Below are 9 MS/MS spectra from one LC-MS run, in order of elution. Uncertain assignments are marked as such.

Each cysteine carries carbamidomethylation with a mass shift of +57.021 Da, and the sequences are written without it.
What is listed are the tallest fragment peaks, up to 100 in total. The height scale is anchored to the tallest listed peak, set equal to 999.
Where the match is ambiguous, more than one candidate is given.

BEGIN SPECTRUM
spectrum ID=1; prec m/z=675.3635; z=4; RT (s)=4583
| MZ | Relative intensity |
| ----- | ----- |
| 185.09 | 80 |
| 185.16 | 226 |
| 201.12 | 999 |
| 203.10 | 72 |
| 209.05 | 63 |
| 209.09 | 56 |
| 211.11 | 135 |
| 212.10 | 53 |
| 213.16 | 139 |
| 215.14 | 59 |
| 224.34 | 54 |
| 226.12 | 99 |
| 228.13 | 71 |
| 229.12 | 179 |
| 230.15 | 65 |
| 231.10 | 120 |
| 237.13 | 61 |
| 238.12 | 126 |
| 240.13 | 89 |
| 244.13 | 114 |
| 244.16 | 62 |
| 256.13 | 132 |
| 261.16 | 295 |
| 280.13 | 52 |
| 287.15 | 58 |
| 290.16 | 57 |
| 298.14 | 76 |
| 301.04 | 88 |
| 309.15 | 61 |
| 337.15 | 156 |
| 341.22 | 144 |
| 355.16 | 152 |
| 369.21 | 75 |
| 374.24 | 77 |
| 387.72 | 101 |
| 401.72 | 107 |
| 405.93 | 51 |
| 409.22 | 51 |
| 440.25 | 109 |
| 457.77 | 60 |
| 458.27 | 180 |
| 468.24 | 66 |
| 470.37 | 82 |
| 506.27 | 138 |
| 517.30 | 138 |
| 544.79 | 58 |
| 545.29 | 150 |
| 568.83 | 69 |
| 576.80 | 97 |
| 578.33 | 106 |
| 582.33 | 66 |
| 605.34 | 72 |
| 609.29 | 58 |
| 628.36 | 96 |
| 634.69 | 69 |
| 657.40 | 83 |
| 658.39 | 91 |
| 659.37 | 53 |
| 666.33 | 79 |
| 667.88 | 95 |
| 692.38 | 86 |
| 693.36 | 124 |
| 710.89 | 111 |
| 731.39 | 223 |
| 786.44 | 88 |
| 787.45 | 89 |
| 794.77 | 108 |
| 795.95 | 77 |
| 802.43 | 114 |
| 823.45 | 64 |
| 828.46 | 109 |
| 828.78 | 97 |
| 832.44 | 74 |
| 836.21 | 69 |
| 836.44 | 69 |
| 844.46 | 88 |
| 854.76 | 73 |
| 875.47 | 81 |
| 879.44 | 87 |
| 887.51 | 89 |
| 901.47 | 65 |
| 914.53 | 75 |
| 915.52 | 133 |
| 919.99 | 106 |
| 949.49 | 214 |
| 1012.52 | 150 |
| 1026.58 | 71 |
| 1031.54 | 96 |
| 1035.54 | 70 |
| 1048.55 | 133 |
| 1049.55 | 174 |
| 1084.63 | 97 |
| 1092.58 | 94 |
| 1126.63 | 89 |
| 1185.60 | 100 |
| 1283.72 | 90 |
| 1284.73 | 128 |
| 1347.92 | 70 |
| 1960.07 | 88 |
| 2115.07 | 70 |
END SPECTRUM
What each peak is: 261.16 (y2 +NK), 374.24 (y3 +L), 578.33 (y5 +GF), 692.38 (y6 +N), 949.49 (y8 +AW), 1048.55 (y9 +V), 1185.60 (y10 +H), 823.45 (y23+++), 229.12 (b2 +EV), 244.13 (y2-NH3), 1031.54 (y9-NH3), 211.11 (b2-H2O), 298.14 (b3-H2O), 355.16 (b4-H2O), 468.24 (b5-H2O), 875.47 (b9-H2O), 1012.52 (b10-H2O), 201.12 (a2), 238.12 (int. PSA-H2O), 256.13 (int. PSA), 369.21 (int. IPSA), 409.22 (int. SAIH), 506.27 (int. PSAIH), 545.29 (int. PRPGH), 605.34 (int. PSAIHV), 1049.55 (y9 isotope)
Candidate peptides:
1. EVSGIPRPGHIPSAIHVAWNGFLNK via the M+2 peak, 90%
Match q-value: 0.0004

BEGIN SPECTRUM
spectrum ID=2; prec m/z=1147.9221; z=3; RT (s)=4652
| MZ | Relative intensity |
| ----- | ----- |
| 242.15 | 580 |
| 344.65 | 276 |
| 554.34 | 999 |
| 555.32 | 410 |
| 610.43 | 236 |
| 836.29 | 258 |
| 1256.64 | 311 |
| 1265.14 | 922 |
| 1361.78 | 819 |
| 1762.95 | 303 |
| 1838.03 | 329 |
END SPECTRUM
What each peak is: 554.34 (y5), 1361.78 (y13), 1762.95 (y17), 1265.14 (y25++), 555.32 (b5), 1256.64 (y25-NH3++), 242.15 (int. LQ)
Candidate peptides:
1. AELQLVEEPPVEGESAGSQEPGIEIVAQPPGKR via the M+1 peak, 60%
2. another sequence or form, 40%

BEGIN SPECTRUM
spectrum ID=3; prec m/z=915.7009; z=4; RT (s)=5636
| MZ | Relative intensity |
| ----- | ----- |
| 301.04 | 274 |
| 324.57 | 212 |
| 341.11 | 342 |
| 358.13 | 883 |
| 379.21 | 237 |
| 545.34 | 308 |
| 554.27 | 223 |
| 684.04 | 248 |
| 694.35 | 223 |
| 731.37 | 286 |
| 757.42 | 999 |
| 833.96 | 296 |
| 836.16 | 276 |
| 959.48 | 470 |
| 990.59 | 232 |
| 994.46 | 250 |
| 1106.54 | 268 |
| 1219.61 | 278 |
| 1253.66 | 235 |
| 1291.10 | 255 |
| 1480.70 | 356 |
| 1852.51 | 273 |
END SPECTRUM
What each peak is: 545.34 (y4), 757.42 (y6 +PD), 379.21 (y6++), 959.48 (y8 +SD), 1106.54 (y9 +F), 358.13 (b3 +NNE), 341.11 (b3-NH3), 1480.70 (b15-H2O)
Candidate peptides:
1. NNEVLEAGLAISTADSHATSSQLELFSDPDELRK via the M+2 peak, 60%
2. another sequence or form, 40%

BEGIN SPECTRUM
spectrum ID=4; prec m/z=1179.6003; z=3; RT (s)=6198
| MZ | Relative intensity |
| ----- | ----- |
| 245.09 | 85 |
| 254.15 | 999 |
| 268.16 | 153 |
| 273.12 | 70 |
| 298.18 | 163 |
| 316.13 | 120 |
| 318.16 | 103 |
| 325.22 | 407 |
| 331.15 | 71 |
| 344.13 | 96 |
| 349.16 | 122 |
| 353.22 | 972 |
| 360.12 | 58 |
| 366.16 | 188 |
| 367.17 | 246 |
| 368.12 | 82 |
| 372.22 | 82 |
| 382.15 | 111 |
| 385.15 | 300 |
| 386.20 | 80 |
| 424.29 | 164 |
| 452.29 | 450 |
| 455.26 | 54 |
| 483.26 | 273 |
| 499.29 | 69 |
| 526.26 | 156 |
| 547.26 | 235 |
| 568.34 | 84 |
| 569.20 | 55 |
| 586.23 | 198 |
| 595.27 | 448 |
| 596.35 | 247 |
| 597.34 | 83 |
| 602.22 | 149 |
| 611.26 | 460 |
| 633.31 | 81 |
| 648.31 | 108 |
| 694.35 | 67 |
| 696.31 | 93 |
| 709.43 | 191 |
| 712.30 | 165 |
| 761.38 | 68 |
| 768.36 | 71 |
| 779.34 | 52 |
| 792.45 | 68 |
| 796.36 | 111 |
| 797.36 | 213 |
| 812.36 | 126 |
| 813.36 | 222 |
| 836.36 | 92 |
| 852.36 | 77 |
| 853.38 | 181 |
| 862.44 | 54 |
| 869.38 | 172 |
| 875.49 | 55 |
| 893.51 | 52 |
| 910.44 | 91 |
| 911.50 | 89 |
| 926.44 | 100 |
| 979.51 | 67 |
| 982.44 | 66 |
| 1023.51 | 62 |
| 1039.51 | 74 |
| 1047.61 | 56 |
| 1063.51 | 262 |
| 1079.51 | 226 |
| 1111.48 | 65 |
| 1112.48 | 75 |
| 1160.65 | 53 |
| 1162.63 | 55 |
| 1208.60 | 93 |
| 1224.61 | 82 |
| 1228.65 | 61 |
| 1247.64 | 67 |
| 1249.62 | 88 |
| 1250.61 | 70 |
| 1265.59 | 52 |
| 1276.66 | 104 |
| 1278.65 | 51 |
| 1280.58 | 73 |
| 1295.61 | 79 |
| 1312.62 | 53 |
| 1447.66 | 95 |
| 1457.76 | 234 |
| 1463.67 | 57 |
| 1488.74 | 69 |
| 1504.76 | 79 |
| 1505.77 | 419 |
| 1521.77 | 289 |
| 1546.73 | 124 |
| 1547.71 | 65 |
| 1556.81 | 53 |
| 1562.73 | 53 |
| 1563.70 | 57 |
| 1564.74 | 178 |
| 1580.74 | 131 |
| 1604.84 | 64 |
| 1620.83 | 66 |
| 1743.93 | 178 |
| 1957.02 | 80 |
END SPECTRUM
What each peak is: 367.17 (y3 +HPN), 595.27 (y5 +PM), 696.31 (y6 +T), 797.36 (y7 +T), 910.44 (y8 +I), 1208.60 (y11 +GQL), 1505.77 (y14 +PLS), 1604.84 (y15 +V), 268.16 (b3 +GPI), 869.38 (b9), 1079.51 (b11 +PI), 1265.59 (b12 +W), 1580.74 (b15 +ESV), 349.16 (y3-H2O), 779.34 (y7-H2O), 1488.74 (y14-NH3), 1504.76 (y29-NH3++), 852.36 (b9-NH3), 1463.67 (b14-H2O), 1562.73 (b15-H2O), 1563.70 (b15-NH3)
Candidate peptides:
1. GPIPM[Oxidation]DGANPIWESVPGVVVPLSGQLITTPMHPN, 60%
2. GPIPMDGANPIWESVPGVVVPLSGQLITTPM[Oxidation]HPN, 25%
3. another sequence or form, 15%
Localization is not certain.

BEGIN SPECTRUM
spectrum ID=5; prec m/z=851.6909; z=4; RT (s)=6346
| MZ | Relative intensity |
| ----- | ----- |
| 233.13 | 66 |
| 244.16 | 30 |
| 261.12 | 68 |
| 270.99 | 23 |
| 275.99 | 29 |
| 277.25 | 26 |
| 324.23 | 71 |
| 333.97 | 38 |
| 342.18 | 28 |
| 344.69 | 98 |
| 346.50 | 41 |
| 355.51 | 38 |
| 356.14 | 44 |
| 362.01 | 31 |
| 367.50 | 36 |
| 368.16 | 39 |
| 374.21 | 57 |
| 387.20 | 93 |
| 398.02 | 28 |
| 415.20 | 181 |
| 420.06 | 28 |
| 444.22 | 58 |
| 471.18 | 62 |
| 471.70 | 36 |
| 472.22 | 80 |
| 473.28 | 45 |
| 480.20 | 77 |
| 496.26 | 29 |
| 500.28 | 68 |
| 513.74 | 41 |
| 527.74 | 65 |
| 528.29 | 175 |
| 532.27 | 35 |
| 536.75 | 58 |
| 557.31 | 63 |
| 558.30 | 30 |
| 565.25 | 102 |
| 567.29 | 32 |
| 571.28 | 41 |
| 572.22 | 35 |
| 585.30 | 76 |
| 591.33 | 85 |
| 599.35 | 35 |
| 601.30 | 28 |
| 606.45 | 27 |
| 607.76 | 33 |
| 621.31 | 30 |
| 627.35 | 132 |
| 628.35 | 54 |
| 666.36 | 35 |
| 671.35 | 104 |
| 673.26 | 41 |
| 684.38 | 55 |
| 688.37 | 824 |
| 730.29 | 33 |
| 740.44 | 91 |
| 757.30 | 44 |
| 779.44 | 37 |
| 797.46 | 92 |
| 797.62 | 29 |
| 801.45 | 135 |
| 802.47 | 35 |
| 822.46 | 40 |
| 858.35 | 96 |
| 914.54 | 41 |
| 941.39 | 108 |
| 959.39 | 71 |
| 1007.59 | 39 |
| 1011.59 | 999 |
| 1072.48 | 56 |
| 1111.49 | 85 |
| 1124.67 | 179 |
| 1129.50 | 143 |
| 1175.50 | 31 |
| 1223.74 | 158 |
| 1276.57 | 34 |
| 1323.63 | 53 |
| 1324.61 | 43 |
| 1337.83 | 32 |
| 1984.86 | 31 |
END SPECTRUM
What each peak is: 591.33 (y5), 688.37 (y6 +P), 344.69 (y6++), 801.45 (y7 +L), 914.54 (y8 +L), 1011.59 (y9 +P), 1124.67 (y10 +L), 1223.74 (y11 +V), 572.22 (b5), 673.26 (b6 +T), 730.29 (b7 +G), 858.35 (b8 +Q), 959.39 (b9 +T), 1072.48 (b10 +L), 1129.50 (b11 +G), 1276.57 (b12 +F), 671.35 (y6-NH3), 941.39 (b9-H2O), 1111.49 (b11-H2O), 233.13 (int. PY-CO), 261.12 (int. PY), 324.23 (int. LPL), 342.18 (int. PPF), 356.14 (int. PEE), 368.16 (int. GFY), 374.21 (int. PYI), 415.20 (int. PGPY), 473.28 (int. PYIV), 627.35 (int. PGPYIV)
Candidate peptides:
1. TPEEDTGQTLGFYGVGPGPYIVLPLLPPFTAR via the M+1 peak, 90%
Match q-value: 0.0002

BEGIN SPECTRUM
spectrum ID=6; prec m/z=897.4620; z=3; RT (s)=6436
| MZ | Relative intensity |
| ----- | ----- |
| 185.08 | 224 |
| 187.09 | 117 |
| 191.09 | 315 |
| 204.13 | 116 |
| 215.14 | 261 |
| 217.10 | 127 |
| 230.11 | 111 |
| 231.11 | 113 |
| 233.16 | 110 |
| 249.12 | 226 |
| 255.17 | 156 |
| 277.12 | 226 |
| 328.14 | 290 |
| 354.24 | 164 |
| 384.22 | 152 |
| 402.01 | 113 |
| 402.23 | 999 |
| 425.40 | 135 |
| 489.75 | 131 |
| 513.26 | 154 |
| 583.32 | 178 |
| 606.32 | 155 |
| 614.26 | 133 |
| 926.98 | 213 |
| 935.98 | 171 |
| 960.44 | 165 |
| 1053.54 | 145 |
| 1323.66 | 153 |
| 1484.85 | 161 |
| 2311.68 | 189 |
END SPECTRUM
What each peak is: 204.13 (y2 +GK), 402.23 (y4 +PT), 960.44 (y8), 277.12 (b2 +EF), 384.22 (y4-H2O), 513.26 (y5-H2O), 926.98 (y16-NH3++), 249.12 (a2), 583.32 (int. PPFLQ)
Candidate peptides:
1. EFLTTLDPPFLQTLLNEWEPTGK via the M+1 peak, 55%
2. another sequence or form, 45%

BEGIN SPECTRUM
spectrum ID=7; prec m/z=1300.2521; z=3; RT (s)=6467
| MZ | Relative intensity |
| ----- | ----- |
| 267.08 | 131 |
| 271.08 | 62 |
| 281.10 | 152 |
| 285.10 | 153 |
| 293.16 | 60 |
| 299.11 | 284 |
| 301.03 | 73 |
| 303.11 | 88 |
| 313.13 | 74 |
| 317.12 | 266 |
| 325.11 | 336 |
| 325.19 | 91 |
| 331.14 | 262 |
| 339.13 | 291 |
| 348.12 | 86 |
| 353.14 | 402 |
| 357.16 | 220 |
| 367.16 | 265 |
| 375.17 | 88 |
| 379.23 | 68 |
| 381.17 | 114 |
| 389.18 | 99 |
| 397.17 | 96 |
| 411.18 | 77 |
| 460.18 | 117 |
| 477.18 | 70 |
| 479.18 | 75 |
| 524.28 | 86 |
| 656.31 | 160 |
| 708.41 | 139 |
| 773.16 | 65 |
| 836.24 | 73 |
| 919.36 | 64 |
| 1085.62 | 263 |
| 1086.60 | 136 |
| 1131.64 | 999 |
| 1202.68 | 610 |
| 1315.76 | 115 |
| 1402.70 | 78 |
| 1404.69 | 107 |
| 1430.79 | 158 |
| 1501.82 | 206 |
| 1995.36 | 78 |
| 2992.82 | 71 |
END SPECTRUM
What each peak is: 524.28 (y4), 708.41 (y6 +AL), 1131.64 (y10), 1202.68 (y11 +A), 1315.76 (y12 +I), 1430.79 (y13 +D), 1501.82 (y14 +A), 325.19 (int. PNL), 357.16 (int. PVC), 460.18 (int. CIAD), 656.31 (int. PVCIAD)
Candidate peptides:
1. SVSEMFMDCVMCGMCTPVCIADIAPNLVALYVSR via the M+2 peak, 60%
2. another sequence or form, 40%

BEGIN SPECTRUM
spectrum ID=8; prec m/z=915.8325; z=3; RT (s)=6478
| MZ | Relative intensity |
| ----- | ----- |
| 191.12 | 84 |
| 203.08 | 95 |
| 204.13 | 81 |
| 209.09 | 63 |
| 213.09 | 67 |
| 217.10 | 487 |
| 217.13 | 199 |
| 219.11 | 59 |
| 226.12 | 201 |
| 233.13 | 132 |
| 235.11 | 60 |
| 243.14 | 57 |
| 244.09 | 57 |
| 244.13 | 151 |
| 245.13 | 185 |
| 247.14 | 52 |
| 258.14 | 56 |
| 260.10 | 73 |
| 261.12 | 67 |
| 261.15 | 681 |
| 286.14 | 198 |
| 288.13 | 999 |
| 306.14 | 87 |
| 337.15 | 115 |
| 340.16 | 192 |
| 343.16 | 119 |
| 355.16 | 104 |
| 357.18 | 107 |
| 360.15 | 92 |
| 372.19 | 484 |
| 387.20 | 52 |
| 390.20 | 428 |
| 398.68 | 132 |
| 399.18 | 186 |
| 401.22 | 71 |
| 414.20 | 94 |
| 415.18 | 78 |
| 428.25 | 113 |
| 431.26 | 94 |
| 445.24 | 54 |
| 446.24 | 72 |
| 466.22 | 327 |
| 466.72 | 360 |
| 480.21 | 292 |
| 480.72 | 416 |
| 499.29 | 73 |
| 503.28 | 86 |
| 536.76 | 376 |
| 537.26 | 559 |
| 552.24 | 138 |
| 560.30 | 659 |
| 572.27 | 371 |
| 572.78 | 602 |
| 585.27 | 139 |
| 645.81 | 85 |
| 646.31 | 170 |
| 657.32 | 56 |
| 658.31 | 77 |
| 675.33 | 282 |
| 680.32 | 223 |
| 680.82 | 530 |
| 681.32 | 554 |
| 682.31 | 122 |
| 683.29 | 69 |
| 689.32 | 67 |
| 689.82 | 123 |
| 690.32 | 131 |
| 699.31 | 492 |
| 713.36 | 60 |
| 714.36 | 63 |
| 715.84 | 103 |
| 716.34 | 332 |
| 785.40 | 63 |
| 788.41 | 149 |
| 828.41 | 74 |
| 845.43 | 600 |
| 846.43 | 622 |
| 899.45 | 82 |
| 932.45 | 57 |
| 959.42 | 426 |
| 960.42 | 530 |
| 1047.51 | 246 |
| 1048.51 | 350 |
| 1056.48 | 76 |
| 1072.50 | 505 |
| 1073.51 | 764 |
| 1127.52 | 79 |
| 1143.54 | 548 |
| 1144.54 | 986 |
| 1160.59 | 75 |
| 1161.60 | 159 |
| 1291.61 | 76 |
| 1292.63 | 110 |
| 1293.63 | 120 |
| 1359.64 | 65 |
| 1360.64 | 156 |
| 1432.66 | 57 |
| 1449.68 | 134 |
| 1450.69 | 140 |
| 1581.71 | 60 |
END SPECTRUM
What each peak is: -
Candidate peptides: unassigned

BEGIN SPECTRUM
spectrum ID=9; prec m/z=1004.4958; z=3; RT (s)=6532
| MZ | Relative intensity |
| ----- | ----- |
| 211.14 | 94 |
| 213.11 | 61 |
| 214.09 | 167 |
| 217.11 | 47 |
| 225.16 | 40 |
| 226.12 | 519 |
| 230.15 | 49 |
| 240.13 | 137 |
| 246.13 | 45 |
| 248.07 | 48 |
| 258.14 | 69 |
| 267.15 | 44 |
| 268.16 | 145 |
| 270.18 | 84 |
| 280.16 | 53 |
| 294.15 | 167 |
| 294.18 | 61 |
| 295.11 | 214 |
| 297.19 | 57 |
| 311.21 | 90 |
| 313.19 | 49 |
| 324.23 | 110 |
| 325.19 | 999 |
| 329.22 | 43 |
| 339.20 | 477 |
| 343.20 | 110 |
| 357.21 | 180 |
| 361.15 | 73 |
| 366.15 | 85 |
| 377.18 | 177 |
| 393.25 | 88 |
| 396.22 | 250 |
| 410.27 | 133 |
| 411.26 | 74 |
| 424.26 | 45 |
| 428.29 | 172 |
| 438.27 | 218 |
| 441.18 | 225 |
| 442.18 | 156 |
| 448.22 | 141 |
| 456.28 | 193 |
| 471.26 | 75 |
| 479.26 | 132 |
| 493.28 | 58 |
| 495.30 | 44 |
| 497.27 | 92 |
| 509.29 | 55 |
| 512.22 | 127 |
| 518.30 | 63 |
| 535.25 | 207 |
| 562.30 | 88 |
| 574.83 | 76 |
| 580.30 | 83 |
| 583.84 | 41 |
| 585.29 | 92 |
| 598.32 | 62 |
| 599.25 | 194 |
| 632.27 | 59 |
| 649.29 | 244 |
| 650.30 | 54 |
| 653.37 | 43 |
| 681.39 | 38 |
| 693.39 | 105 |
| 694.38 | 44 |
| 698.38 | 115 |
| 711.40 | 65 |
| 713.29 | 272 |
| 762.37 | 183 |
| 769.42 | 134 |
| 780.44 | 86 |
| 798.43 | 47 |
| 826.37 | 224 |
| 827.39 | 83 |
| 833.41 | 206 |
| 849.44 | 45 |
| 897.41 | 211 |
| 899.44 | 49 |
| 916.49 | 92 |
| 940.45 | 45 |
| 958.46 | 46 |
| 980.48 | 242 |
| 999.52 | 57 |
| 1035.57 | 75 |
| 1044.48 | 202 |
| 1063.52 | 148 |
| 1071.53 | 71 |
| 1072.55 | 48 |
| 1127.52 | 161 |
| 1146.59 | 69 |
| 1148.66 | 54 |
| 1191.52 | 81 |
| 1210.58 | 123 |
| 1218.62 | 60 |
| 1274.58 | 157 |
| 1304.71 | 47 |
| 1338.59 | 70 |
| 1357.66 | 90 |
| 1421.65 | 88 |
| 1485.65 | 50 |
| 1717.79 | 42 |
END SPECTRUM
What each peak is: 441.18 (y3 +MM[Dioxidation]K), 512.22 (y4 +A), 599.25 (y5 +S), 713.29 (y6 +N), 826.37 (y7 +L), 897.41 (y8 +A), 1044.48 (y9 +F), 1191.52 (y10 +M[Oxidation]), 1338.59 (y11 +F), 1485.65 (y12 +F), 270.18 (b3 +VGL), 357.21 (b4 +S), 456.28 (b5 +V), 681.39 (b7 +PQ), 1127.52 (y10-CH4SO), 1274.58 (y11-CH4SO), 1421.65 (y12-CH4SO), 339.20 (b4-H2O), 438.27 (b5-H2O), 1035.57 (b11-H2O), 1148.66 (b12-H2O), 329.22 (a4), 428.29 (a5), 240.13 (int. GLS-H2O), 258.14 (int. GLS), 325.19 (int. VPQ), 361.15 (int. LSC), 366.15 (int. M[Oxidation]FA), 396.22 (int. PQVA), 424.26 (int. VPQV), 442.18 (int. FFM[Oxidation]), 497.27 (int. PQVAT), 598.32 (int. PQVATT)
Candidate peptides:
1. VGLSVPQVATTLSCLFFM[Oxidation]FALNSAMM[Dioxidation]K, 45%
2. VGLSVPQVATTLSCLFFM[Oxidation]FALNSAM[Dioxidation]MK, 40%
Localization is not certain.

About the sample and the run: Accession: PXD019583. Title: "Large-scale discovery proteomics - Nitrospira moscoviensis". Material from Nitrospira moscoviensis was analysed. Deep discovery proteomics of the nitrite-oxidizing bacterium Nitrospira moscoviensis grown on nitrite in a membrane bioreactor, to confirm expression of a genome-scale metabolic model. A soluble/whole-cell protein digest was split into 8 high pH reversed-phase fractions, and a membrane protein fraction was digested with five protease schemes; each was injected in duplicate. Recorded for this sample: run type: fraction series; strain: M-1; genome: NZ_CP011801.1; material: cells; medium: NOB mineral salts medium with nitrite; setting: membrane bioreactor, steady state; extract: soluble protein fraction, high pH reversed-phase fractionated; fraction: high pH fraction 8. Protein digestion was performed with trypsin. MS instrument: Q Exactive.